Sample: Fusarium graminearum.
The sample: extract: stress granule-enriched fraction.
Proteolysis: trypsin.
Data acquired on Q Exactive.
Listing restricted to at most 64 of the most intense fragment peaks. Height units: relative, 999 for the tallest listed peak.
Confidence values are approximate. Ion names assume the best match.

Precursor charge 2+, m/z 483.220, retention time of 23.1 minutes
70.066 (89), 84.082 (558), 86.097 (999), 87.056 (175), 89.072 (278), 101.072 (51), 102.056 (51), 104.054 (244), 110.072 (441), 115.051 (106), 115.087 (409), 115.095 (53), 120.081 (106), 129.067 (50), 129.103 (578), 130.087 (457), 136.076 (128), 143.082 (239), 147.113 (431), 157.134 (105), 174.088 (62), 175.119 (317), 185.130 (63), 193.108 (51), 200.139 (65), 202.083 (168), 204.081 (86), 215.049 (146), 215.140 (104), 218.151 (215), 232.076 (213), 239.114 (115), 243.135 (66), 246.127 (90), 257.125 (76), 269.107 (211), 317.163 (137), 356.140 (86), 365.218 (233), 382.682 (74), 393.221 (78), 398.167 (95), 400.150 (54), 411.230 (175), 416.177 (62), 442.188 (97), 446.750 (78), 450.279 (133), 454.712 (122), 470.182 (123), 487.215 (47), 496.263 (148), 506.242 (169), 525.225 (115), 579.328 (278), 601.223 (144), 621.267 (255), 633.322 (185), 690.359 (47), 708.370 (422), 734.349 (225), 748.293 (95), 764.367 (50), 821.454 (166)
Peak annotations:
84.082 imm(K-17)
87.056 a2
104.054 imm(M)
110.072 imm(H)
115.051 b2
120.081 imm(F)
129.103 y1-18
130.087 y1-17
147.113 y1
174.088 a3
200.139 y2-18
202.083 b3
218.151 y2
317.163 y5^2
356.140 internal SMH
365.218 y3
382.682 y6^2
400.150 internal MHM
416.177 internal HMF
442.188 a5
454.712 y8^2
470.182 b5
487.215 internal HMFA
496.263 y4
601.223 b6
633.322 y5
748.293 b7
764.367 y6
Peptide call: GGSMHMFAK
Estimated probability: 0.99
Monoisotopic mass: 964.4259 Da
Bond coverage: 8 of 8
Source protein: Pyruvate dehydrogenase E1 component subunit alpha (FUG_LOCUS407464, A0A2H3HTB8)
Protein positions: 167-175
Measured neutral mass: 964.425 Da